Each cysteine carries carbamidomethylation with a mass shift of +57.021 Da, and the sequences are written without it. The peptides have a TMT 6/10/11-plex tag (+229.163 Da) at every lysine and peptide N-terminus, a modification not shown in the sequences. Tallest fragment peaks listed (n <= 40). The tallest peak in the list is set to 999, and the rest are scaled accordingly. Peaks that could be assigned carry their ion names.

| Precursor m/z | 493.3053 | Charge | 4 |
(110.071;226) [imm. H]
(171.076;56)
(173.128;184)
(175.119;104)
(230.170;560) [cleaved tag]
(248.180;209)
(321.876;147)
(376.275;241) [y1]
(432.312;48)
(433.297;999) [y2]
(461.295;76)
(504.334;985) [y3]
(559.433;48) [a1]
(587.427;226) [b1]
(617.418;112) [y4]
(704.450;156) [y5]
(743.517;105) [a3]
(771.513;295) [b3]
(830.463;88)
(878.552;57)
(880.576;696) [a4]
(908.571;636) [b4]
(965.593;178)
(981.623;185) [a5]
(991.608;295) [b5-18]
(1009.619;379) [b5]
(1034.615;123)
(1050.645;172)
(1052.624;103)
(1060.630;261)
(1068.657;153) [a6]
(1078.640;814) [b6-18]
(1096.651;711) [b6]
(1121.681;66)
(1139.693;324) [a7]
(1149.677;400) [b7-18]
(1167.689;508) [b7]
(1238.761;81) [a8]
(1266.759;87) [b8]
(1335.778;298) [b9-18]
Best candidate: KPSHTSAVSIAGK
Est. probability: 0.99
Calculated monoisotopic mass: 1969.1929 Da | From protein: Echinoderm microtubule-associated protein-like 4 (EML4, Q9HC35) | Organism: Homo sapiens | Precursor neutral mass: 1969.192 Da | Stretches of unproven order: P2-S3

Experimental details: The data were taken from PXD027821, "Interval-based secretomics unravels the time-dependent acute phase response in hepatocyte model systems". The sample was sourced from Homo sapiens. Sample details: material: secretome (cell culture supernatant). Protease: trypsin. The data come from Q Exactive.